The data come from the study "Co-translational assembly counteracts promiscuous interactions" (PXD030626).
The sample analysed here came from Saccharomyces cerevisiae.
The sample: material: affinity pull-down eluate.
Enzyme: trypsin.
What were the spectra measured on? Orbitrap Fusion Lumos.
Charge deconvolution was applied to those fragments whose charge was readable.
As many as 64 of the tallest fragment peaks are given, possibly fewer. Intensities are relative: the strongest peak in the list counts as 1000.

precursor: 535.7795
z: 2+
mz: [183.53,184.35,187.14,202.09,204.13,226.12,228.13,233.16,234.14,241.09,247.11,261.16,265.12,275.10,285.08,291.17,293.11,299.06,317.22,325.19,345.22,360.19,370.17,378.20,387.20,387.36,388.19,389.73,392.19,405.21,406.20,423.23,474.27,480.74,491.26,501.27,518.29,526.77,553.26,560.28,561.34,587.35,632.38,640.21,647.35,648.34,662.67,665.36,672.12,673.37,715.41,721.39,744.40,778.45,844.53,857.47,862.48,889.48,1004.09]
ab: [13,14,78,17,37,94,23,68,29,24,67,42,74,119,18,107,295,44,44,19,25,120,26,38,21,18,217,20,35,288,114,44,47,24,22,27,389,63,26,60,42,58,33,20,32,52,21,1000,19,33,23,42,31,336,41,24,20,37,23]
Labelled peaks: 665.36 y6 | 518.29 y5 | 778.45 y7 | 293.11 b2 | 405.21 y4 | 388.19 b3-H2O | 275.10 b2-H2O | 406.20 b3 | 291.17 y3 | 265.12 a2 | 233.16 int LF-CO | 526.77 precursor-H2O^2 | 648.34 b5-H2O | 261.16 int LF | 378.20 a3 | 647.35 y6-H2O | 234.14 y2 | 501.27 y5-NH3 | 553.26 b4 | 228.13 int IN | 387.20 y4-H2O | 389.73 y7^2
Match: (fo)-YTLFINGSK (0.75); else YT(fo)LFINGSK (0.10); else other (0.15)
Source protein: Acetyl-CoA carboxylase (ACC1, Q00955) | Position in protein: 642-650 | Precursor neutral mass: 1069.544 Da